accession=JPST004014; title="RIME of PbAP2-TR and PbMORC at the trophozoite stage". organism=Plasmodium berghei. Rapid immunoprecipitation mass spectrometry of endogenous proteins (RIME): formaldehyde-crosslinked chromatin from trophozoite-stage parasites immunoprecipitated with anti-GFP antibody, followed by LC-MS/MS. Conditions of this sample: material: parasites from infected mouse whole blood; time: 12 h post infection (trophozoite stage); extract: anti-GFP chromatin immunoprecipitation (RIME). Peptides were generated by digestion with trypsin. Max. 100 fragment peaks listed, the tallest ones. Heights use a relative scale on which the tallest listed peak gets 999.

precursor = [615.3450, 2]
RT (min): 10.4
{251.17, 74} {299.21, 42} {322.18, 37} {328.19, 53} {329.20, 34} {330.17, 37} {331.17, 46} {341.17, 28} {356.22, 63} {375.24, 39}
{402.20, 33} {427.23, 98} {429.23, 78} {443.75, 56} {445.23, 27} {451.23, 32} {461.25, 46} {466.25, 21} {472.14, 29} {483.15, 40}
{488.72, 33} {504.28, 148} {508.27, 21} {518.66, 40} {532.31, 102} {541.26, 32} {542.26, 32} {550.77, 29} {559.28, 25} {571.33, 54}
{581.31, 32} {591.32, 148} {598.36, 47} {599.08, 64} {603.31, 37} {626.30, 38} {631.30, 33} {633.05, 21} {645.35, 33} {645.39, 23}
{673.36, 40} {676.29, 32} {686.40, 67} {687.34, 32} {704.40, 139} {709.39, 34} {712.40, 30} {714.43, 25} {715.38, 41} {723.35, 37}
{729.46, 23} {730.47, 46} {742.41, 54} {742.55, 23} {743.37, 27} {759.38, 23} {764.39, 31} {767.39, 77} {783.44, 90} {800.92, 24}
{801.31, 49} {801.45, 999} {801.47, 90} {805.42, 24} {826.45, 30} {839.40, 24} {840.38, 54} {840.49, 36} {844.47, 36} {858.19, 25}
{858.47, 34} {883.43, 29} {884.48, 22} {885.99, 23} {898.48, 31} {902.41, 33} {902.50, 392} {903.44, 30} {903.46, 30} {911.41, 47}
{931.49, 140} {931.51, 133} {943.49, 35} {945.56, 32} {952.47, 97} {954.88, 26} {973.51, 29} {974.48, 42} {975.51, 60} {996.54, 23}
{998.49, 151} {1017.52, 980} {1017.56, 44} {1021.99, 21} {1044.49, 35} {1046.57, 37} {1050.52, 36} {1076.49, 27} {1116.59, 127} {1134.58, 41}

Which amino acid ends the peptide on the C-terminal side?
Arginine [R].

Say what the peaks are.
{"b3": 328.19, "y3": 375.24, "b4": 429.23, "y4": 504.28, "b5-H2O": 508.27, "y6": 704.40, "y7-H2O": 783.44, "y7": 801.45, "y8-H2O": 884.48, "y8": 902.50, "y9": 1017.52, "y10": 1116.59}

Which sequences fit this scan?
IVDTPLSESLR
Probability: 0.99